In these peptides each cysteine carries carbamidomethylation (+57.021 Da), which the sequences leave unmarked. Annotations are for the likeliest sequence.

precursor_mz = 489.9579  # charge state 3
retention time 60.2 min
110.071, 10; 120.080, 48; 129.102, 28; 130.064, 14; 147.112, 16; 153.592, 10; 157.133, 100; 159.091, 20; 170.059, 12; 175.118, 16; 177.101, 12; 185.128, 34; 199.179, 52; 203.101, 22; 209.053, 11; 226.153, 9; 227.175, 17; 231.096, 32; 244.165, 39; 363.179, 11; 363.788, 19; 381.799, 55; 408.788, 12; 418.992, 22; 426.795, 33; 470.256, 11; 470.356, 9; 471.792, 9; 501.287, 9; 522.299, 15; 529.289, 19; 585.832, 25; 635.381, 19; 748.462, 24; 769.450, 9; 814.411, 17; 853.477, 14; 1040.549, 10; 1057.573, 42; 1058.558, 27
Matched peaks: 120.080 is immonium F, 129.102 is y(1)-H2O+, 147.112 is y(1)+, 157.133 is a(2)+, 185.128 is b(2)+, 226.153 is y(2)-H2O+, 244.165 is y(2)+, 470.256 is y(4)+, 529.289 is y(9)++, 585.832 is y(10)++, 853.477 is y(7)+, 1040.549 is y(9)-NH3+, 1057.573 is y(9)+
Match: AIIIGFNIRPEPK
Confidence in the match: secure
Formula: C69H114N18O17 | Precursor mass error: -6.2 ppm | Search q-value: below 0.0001 | Organism: Nitrospira moscoviensis | Observed mass: 1466.852 Da

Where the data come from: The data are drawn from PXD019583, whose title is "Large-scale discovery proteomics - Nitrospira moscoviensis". The analysed material came from Nitrospira moscoviensis. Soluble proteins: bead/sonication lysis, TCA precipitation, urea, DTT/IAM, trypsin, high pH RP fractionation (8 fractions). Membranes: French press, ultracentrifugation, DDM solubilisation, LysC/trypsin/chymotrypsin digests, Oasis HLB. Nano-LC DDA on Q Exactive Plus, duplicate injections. Sample details: run type: fraction series; strain: M-1; genome: NZ_CP011801.1; material: cells; medium: NOB mineral salts medium with nitrite; setting: membrane bioreactor, steady state; extract: soluble protein fraction, high pH reversed-phase fractionated; fraction: high pH fraction 8. Digestion was done with trypsin.